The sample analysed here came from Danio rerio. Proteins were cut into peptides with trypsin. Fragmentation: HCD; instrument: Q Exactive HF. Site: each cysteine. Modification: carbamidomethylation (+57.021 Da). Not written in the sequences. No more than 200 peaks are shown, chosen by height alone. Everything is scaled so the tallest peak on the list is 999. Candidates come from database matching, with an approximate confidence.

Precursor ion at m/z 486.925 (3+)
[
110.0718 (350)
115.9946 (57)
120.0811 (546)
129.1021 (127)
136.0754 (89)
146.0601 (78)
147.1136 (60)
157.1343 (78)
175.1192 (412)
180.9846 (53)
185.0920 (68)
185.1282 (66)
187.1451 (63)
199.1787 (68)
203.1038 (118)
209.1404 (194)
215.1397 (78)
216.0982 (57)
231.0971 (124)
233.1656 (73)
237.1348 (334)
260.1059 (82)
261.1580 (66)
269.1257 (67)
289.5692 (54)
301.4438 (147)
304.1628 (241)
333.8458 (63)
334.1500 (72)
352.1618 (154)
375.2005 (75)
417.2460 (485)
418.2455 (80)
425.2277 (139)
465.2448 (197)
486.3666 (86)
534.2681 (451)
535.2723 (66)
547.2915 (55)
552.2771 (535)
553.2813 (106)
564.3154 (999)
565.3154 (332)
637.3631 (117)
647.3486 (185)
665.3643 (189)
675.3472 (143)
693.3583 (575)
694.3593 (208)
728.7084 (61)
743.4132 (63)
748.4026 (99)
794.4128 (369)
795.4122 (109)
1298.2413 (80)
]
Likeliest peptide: HVDLSLTEFIER (0.99)
Modified residues: none
Cleavages seen: 10 of 11
Protein match: Lysine--tRNA ligase isoform X1 (kars1, A0AC58FXH6)
Protein positions: 113-124
Measured neutral mass: 1457.753 Da
Cleavage: one end was not made by the enzyme
Fragment ions:
- y1, 175.1192
- y2, 304.1628
- y3, 417.2460
- y4, 564.3154
- y5, 693.3583
- y6, 794.4128
- b2, 237.1348
- b3, 352.1618
- b4, 465.2448
- b5, 552.2771
- b6, 665.3643
- y4-NH3, 547.2915
- y5-H2O, 675.3472
- b3-H2O, 334.1500
- b5-H2O, 534.2681
- b6-H2O, 647.3486
- b7-H2O, 748.4026
- a2, 209.1404
- a6, 637.3631
- int. LT-CO, 187.1451
- int. TE-CO, 203.1038
- int. LT, 215.1397
- int. TE, 231.0971
- int. FI-CO, 233.1656
- int. FI, 261.1580
- Imm-H, 110.0718
- Imm-F, 120.0811
- y3 isotope, 418.2455
- b5-H2O isotope, 535.2723
- b5 isotope, 553.2813
- y4 isotope, 565.3154
- y5 isotope, 694.3593
- y6 isotope, 795.4122